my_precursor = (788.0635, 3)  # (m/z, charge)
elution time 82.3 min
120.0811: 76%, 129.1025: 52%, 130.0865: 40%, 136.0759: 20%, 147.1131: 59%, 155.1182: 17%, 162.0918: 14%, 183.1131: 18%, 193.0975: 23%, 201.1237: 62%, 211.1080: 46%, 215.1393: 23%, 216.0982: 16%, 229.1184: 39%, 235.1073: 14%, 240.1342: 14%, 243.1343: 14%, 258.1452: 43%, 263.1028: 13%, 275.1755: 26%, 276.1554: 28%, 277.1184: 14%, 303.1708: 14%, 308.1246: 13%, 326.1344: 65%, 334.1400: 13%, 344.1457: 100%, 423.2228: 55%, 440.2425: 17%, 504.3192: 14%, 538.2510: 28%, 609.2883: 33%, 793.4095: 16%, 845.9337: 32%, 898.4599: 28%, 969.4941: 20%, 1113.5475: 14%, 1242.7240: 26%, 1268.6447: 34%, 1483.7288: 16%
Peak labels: 147.1131 [y1 +K] | 276.1554 [y2 +E] | 423.2228 [y3 +F] | 538.2510 [y4 +D] | 609.2883 [y5 +A] | 793.4095 [y7 +AI] | 845.9337 [y14^2] | 229.1184 [b2 +(+42.01)-VS] | 344.1457 [b3 +D] | 129.1025 [y1-H2O] | 130.0865 [y1-NH3] | 258.1452 [y2-H2O] | 211.1080 [b2-H2O] | 326.1344 [b3-H2O] | 201.1237 [a2] | 216.0982 [int SQ] | 235.1073 [int FD-CO] | 263.1028 [int FD] | 277.1184 [int FE] | 334.1400 [int FDA] | 440.2425 [int PWR] | 120.0811 [imm. F]
Proposed peptide: (+42.01)-VSDLSQPWRPVFDAIADFEK 40%
Observed mass: 2361.169 Da

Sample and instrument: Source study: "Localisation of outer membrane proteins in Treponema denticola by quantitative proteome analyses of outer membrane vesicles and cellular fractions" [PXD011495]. This one is from Treponema denticola ATCC 35405. Label-free proteomics of Treponema denticola outer membrane vesicles and cellular fractions to localise outer membrane proteins and lipoproteins. Whole cell samples are compared with other fractions across replicates. Experimental condition: strain: ATCC 35405. The digestion used trypsin. Note that the data were acquired on Q Exactive with HCD fragmentation.